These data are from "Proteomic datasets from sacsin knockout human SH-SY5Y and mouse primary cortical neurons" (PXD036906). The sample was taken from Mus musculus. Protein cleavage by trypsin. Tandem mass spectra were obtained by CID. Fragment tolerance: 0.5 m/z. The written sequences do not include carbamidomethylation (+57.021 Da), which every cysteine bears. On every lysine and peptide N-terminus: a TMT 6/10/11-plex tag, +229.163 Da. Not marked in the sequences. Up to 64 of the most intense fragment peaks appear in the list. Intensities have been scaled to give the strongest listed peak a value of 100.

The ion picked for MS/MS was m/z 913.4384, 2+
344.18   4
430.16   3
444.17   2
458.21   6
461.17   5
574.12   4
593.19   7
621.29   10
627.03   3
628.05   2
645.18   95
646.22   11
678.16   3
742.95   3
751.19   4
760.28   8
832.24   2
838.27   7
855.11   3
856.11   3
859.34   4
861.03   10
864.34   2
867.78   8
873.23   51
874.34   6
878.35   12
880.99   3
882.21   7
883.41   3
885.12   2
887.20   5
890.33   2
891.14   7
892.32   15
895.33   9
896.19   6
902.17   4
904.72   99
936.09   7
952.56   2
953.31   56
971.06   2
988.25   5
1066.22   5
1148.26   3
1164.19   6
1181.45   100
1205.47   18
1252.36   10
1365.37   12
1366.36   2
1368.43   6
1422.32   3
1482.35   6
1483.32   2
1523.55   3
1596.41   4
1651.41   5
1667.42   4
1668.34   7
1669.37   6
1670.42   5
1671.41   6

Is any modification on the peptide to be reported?
Nope.

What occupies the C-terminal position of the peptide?
Arginine, symbol R.

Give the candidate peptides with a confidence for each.
NNYGCDLDALGTGAR - 0.99

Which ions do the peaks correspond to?
461.17,y5+
574.12,y6+ +L
645.18,y7+ +A
760.28,y8+ +D
873.23,y9+ +L
1205.47,y12+ +GCD
1368.43,y13+ +Y
344.18,b1+ +N
458.21,b2+ +N
621.29,b3+ +Y
678.16,b4+ +G
838.27,b5+ +C
953.31,b6+ +D
1066.22,b7+ +L
1181.45,b8+ +D
1252.36,b9+ +A
1365.37,b10+ +L
1523.55,b12+ +GT
444.17,y5-NH3+
430.16,a2+
593.19,a3+
904.72,precursor-H2O++
646.22,y7+ M+1
874.34,y9+ M+1
1366.36,b10+ M+1

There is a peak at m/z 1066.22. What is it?
mz=1066.22; ion=b7+; description=the first 7 residues (NNYGCDL), charge 1+